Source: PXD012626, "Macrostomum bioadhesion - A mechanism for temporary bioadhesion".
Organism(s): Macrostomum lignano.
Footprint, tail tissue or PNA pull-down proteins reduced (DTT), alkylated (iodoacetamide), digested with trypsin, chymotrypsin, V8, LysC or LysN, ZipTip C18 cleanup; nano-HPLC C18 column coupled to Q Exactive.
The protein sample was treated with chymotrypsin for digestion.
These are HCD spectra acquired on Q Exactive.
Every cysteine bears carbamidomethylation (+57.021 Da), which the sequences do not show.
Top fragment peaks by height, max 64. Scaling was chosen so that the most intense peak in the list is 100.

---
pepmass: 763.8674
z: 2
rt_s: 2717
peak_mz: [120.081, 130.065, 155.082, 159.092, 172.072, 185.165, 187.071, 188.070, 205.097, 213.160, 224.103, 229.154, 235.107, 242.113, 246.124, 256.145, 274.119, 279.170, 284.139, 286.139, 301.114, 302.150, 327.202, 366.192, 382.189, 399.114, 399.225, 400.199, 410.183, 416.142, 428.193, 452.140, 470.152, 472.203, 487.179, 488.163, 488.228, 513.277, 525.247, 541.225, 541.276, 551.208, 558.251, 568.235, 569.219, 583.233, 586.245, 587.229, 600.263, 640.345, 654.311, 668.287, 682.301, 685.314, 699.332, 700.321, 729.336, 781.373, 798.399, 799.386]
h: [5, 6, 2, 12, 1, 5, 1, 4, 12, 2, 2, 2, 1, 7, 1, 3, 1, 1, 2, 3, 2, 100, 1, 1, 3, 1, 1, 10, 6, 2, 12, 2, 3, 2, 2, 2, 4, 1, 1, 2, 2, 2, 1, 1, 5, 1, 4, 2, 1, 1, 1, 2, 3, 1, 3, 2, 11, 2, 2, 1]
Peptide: IVNGEDAVPGSWPW 0.99
Error: +0.1 ppm
Backbone bonds with an ion: 7 of 13
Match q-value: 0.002
Organism: Bos taurus
Measured neutral mass: 1525.720 Da
Peptide ends: one end was not made by the enzyme
Stretches of unproven order: I1-V2, G4-A7, P9-S11
Peaks accounted for:
internal PG	155.08
imm(W)	159.09
internal NG	172.07
a2+	185.17
internal GE	187.07
y1+	205.10
b2+	213.16
internal PGS-H2O	224.10
internal PGS	242.11
internal SW-CO	246.12
internal SW	274.12
y2-H2O+	284.14
internal DAV	286.14
internal NGE	301.11
y2+	302.15
b3+	327.20
internal NGED	416.14
internal PGSW	428.19
y3+	488.23
internal PGSWP	525.25
b7-NH3+	682.30
b7+	699.33
y6+	729.34
b8-NH3+	781.37
b8+	798.40